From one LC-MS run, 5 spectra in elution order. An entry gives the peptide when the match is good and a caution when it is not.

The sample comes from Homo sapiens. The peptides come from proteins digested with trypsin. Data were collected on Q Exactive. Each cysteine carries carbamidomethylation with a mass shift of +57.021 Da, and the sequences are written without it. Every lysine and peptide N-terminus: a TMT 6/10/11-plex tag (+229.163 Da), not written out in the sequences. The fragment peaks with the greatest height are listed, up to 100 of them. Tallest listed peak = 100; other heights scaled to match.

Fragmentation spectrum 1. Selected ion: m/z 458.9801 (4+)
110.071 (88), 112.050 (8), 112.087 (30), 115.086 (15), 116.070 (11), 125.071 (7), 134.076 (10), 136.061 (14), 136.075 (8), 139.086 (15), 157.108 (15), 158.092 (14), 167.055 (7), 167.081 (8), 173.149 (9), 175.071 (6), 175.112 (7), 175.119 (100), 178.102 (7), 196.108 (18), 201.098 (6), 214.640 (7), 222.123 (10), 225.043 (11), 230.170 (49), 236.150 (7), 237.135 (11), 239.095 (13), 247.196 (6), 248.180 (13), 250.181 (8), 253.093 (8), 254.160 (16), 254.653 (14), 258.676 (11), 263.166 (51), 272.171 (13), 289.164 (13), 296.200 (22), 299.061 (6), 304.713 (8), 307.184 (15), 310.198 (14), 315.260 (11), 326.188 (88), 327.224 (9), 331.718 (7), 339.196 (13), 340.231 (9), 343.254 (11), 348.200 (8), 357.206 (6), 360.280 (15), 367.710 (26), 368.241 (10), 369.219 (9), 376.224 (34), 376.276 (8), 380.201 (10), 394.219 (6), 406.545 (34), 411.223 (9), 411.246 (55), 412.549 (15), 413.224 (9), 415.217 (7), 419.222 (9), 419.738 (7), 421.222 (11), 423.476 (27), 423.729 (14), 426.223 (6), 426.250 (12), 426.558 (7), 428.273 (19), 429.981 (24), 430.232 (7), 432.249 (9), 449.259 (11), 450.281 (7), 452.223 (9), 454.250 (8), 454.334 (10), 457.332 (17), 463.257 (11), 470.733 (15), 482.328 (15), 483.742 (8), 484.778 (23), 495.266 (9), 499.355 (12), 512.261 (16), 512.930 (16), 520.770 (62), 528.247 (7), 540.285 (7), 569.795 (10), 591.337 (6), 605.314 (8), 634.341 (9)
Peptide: IRHDSSDTS[Phospho]PPRR 85%; IRHDSSDT[Phospho]SPPRR 10%
These differ only in where the modification sits.
Matched intensity: 44%
Explained peaks, taking the likeliest candidate: 175.119: y1 | 428.273: y3 | 214.640: y3 2+ | 263.166: y4 2+ | 343.254: b1 | 499.355: b2 | 250.181: b2 2+ | 376.224: b4 2+ | 419.738: b5 2+ | 463.257: b6 2+ | 520.770: b7 2+ | 157.108: y1-H2O | 158.092: y1-NH3 | 411.246: y3-NH3 | 254.653: y4-NH3 2+ | 348.200: y6-H3PO4 2+ | 482.328: b2-NH3 | 310.198: b3-NH3 2+ | 367.710: b4-NH3 2+ | 411.223: b5-NH3 2+ | 454.250: b6-H2O 2+ | 512.261: b7-NH3 2+ | 315.260: a1 | 110.071: H immonium | 112.087: R-NH3 immonium | 230.170: cleaved tag

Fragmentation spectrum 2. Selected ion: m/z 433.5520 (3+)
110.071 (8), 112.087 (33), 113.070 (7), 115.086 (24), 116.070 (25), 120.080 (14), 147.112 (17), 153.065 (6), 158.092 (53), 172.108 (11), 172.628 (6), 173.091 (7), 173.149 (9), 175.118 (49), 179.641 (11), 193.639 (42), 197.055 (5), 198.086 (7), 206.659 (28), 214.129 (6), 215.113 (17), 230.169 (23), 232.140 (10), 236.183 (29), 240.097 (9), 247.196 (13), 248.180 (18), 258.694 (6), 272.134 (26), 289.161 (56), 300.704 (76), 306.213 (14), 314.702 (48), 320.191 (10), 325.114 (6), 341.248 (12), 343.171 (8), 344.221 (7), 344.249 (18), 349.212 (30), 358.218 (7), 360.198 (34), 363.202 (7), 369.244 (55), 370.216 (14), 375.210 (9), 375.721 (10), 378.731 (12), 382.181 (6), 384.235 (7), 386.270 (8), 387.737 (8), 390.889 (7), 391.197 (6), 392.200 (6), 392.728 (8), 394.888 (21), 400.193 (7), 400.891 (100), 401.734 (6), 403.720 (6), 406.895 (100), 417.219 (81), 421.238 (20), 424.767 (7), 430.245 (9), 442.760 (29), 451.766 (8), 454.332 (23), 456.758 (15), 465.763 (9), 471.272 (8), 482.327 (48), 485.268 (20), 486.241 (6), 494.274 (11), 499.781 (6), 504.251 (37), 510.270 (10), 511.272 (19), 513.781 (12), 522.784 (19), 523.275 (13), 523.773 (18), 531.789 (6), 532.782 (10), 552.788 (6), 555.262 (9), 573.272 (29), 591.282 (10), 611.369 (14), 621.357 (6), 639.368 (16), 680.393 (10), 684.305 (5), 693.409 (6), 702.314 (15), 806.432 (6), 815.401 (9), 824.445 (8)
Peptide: RLES[Phospho]SGAGGR 95%
Matched intensity: 47%
Explained peaks: 175.118: y1 | 232.140: y2 | 289.161: y3 | 360.198: y4 | 417.219: y5 | 504.251: y6 | 386.270: b1 | 193.639: b1 2+ | 314.702: b3 2+ | 158.092: y1-NH3 | 214.129: y2-H2O | 215.113: y2-NH3 | 272.134: y3-NH3 | 343.171: y4-NH3 | 400.193: y5-NH3 | 486.241: y6-H2O | 573.272: y7-H3PO4 | 702.314: y8-H3PO4 | 815.401: y9-H3PO4 | 482.327: b2-NH3 | 611.369: b3-NH3 | 349.212: b4-H3PO4 2+ | 392.728: b5-H3PO4 2+ | 421.238: b6-H3PO4 2+ | 456.758: b7-H3PO4 2+ | 485.268: b8-H3PO4 2+ | 513.781: b9-H3PO4 2+ | 400.891: prec-H3PO4 3+ | 112.087: R-NH3 immonium | 230.169: cleaved tag

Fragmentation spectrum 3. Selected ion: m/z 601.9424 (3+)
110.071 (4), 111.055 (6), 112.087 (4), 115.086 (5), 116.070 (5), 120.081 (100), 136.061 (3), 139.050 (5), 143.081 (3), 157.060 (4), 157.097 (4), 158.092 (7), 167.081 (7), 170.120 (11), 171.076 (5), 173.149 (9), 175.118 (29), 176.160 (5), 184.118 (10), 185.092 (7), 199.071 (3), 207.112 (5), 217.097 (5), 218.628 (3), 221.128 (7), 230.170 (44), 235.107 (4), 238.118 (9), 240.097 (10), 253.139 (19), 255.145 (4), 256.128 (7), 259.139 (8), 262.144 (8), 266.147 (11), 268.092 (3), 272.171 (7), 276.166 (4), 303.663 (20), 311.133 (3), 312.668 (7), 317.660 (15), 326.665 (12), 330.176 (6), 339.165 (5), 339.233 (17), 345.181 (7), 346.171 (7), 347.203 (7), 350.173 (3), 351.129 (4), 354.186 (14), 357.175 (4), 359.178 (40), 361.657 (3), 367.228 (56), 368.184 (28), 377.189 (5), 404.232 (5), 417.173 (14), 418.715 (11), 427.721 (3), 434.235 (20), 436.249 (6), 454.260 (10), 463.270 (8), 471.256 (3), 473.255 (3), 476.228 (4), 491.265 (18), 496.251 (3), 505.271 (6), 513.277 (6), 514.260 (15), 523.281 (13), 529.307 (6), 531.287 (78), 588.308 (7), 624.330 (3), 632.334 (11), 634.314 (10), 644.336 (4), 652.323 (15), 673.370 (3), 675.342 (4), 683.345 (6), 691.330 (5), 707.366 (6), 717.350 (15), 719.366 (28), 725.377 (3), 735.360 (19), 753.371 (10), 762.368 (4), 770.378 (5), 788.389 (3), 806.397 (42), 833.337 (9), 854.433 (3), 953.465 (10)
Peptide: HSS[Phospho]ETFSSTPSATR 90%; HS[Phospho]SETFSSTPSATR 10%
These differ only in where the modification sits.
Matched intensity: 61%
Explained peaks, taking the likeliest candidate: 175.118: y1 | 276.166: y2 | 347.203: y3 | 434.235: y4 | 531.287: y5 | 266.147: y5 2+ | 632.334: y6 | 719.366: y7 | 806.397: y8 | 953.465: y9 | 367.228: b1 | 184.118: b1 2+ | 454.260: b2 | 311.133: b3 2+ | 158.092: y1-NH3 | 259.139: y2-NH3 | 330.176: y3-NH3 | 513.277: y5-H2O | 514.260: y5-NH3 | 788.389: y8-H2O | 436.249: b2-H2O | 218.628: b2-H2O 2+ | 523.281: b3-H3PO4 | 262.144: b3-H3PO4 2+ | 652.323: b4-H3PO4 | 326.665: b4-H3PO4 2+ | 753.371: b5-H3PO4 | 833.337: b5-H2O | 377.189: b5-H3PO4 2+ | 417.173: b5-H2O 2+ | 339.233: a1 | 157.097: PS-CO internal | 167.081: PS-H2O internal | 185.092: PS internal | 207.112: FS-CO internal | 217.097: FS-H2O internal | 235.107: FS internal | 238.118: PSA-H2O internal | 256.128: PSA internal | 357.175: TPSA internal | 110.071: H immonium | 112.087: R-NH3 immonium | 120.081: F immonium | 230.170: cleaved tag

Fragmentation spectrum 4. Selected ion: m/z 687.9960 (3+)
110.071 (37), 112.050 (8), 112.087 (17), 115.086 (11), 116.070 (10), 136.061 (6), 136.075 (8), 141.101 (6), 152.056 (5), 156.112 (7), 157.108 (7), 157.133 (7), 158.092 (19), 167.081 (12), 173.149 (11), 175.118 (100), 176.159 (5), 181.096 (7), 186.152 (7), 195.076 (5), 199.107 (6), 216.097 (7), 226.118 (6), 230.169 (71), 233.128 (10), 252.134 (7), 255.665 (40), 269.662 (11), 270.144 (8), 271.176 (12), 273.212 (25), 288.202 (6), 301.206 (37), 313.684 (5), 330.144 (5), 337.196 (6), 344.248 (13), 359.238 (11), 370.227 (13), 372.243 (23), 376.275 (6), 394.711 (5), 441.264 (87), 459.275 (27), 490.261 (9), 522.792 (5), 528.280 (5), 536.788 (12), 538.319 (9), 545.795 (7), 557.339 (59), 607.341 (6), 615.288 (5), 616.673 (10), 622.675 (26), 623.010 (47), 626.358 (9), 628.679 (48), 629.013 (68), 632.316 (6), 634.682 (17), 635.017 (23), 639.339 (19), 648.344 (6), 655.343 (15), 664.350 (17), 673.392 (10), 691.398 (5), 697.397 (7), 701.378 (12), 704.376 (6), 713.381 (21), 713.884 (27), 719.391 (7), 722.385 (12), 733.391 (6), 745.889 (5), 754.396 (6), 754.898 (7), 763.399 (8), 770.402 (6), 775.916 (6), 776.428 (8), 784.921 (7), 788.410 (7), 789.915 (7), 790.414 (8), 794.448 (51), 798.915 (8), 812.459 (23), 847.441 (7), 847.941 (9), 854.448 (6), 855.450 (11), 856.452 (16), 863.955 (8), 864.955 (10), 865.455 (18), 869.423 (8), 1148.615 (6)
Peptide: AAS[Phospho]PYSQRPAS[Phospho]PTAIR 85%; AASPYS[Phospho]QRPAS[Phospho]PTAIR 10%
These differ only in where the modification sits.
Matched intensity: 44%
Explained peaks, taking the likeliest candidate: 175.118: y1 | 288.202: y2 | 359.238: y3 | 557.339: y5 | 632.316: y11 2+ | 301.206: b1 | 372.243: b2 | 157.108: y1-H2O | 158.092: y1-NH3 | 271.176: y2-NH3 | 626.358: y6-H3PO4 | 313.684: y6-H3PO4 2+ | 697.397: y7-H3PO4 | 794.448: y8-H3PO4 | 713.381: y13-H3PO4 2+ | 441.264: b3-H3PO4 | 538.319: b4-H3PO4 | 701.378: b5-H3PO4 | 788.410: b6-H3PO4 | 536.788: b8-H3PO4 2+ | 273.212: a1 | 344.248: a2 | 252.134: PTA-H2O internal | 270.144: PTA internal | 112.087: R-NH3 immonium | 136.075: Y immonium | 230.169: cleaved tag | 713.884: y13-H3PO4 2+ isotope

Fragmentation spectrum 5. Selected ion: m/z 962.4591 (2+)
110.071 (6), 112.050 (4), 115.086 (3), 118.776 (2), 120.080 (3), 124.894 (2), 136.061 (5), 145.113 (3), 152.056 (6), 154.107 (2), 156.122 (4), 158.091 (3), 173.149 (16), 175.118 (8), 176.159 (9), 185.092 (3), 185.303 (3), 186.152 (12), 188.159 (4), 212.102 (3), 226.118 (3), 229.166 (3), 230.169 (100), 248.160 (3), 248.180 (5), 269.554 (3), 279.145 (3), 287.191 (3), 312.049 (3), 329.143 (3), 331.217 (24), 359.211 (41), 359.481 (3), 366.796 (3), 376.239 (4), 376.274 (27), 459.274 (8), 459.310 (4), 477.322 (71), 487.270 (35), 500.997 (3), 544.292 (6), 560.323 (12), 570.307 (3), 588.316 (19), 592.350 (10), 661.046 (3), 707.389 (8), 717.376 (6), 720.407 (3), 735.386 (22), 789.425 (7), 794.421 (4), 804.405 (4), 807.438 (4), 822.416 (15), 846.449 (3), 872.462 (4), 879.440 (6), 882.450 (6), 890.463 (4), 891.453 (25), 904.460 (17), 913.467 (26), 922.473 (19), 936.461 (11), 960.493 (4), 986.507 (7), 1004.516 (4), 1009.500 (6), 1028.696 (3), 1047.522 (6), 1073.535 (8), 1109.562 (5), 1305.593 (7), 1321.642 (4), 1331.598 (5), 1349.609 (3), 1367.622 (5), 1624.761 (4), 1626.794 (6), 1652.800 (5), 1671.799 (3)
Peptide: EQTFSGGT[Phospho]SQDTK 80%; EQTFSGGTS[Phospho]QDTK 15%
These differ only in where the modification sits.
Explained peaks, taking the likeliest candidate: 376.274: y1 | 477.322: y2 | 592.350: y3 | 720.407: y4 | 807.438: y5 | 359.211: b1 | 487.270: b2 | 588.316: b3 | 735.386: b4 | 822.416: b5 | 879.440: b6 | 936.461: b7 | 459.310: y2-H2O | 789.425: y5-H2O | 1004.516: y8-H3PO4 | 570.307: b3-H2O | 717.376: b4-H2O | 804.405: b5-H2O | 1349.609: b11-H3PO4 | 331.217: a1 | 459.274: a2 | 560.323: a3 | 707.389: a4 | 794.421: a5 | 913.467: prec-H3PO4 2+ | 120.080: F immonium | 230.169: cleaved tag